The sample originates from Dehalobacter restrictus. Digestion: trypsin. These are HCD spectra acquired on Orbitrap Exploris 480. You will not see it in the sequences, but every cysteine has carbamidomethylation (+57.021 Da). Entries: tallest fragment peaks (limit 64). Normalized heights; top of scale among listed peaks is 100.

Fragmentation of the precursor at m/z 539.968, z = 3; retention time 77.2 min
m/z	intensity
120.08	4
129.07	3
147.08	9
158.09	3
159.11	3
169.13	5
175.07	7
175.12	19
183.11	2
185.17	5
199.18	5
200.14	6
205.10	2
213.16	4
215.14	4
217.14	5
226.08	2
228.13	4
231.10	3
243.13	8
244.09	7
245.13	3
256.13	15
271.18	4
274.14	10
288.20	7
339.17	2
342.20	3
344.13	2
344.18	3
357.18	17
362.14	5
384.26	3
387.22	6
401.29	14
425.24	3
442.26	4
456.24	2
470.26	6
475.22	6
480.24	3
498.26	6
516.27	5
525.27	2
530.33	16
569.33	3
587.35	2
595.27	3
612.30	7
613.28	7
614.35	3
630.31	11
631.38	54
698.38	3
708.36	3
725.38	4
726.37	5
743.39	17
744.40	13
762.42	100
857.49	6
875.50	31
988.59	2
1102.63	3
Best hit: SSVLENIIMTELIR - near certain, 99%
Modified residues: none; Elemental formula: C70H124N18O23S; Monoisotopic mass: 1616.8807 Da; Bond coverage: 12 of 13; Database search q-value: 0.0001; Source protein: Peptidylprolyl isomerase (GQ588_01170, A0A857DDR3); Taxon: Dehalobacter restrictus; Precursor neutral mass: 1616.882 Da
Peak assignments:
y_1: 175.12
y_2: 288.20
y_3: 401.29
y_4: 530.33
y_5: 631.38
y_6: 762.42
y_7: 875.50
y_8: 988.59
y_9: 1102.63
b_2: 175.07
b_3: 274.14
b_4: 387.22
b_5: 516.27
b_6: 630.31
b_7: 743.39
y_1-17: 158.09
y_2-17: 271.18
y_3-17: 384.26
y_5-17: 614.35
y_6-18: 744.40
y_7-18: 857.49
b_3-18: 256.13
b_5-18: 498.26
b_6-18: 612.30
b_6-17: 613.28
b_7-18: 725.38
b_7-17: 726.37
a_2: 147.08
int. VL-28: 185.17
int. NI-28: 200.14
int. VL: 213.16
int. LE-28: 215.14
int. IM-28: 217.14
int. EN-18: 226.08
int. NI: 228.13
int. TE: 231.10
int. LE: 243.13
int. EN: 244.09
int. IM: 245.13
int. LEN-18: 339.17
int. VLE: 342.20
int. MTE-18: 344.13
int. TEL: 344.18
int. LEN: 357.18
int. MTE: 362.14
int. VLEN: 456.24
int. LENI: 470.26
int. IMTE: 475.22